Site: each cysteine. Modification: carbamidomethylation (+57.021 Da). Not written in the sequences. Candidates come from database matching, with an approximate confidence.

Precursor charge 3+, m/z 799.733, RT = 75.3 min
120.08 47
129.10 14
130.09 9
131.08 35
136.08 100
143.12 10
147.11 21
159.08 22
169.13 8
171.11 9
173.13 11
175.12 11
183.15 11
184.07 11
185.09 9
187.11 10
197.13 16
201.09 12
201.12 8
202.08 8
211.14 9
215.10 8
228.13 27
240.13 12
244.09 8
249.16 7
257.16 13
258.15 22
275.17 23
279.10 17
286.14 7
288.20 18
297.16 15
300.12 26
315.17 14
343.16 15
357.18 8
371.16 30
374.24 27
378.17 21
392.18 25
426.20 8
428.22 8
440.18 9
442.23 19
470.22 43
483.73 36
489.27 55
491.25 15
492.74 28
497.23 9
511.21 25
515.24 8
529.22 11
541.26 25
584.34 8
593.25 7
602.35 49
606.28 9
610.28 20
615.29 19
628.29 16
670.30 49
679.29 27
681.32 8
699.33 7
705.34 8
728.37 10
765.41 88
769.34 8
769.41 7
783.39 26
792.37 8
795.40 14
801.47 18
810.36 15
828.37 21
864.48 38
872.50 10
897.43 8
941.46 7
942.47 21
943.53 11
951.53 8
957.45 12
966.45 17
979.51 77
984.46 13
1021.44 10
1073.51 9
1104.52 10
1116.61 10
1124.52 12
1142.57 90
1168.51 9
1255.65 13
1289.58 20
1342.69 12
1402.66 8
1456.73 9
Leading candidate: KDQLVANLSFLFNDLPMM[+15.9949]ER
Confidence in the match: 45%
Lower-ranked matches: KDQLVANLSFLFNDLPM[+15.9949]MER, probability 40%
The site of the modification is ambiguous.
Ions assigned for the first candidate:
immonium F: 120.08
y1: 175.12
b5: 584.34
y5-CH4SO: 615.29
y5: 679.29
y6-CH4SO: 728.37
y6: 792.37
b9-H2O: 951.53
y8-CH4SO: 957.45
y8: 1021.44
y9-CH4SO: 1104.52
b10: 1116.61
y9: 1168.51

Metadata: The peptides result from digestion with trypsin. Fragmentation was carried out by HCD, with Orbitrap Exploris 480 as the instrument.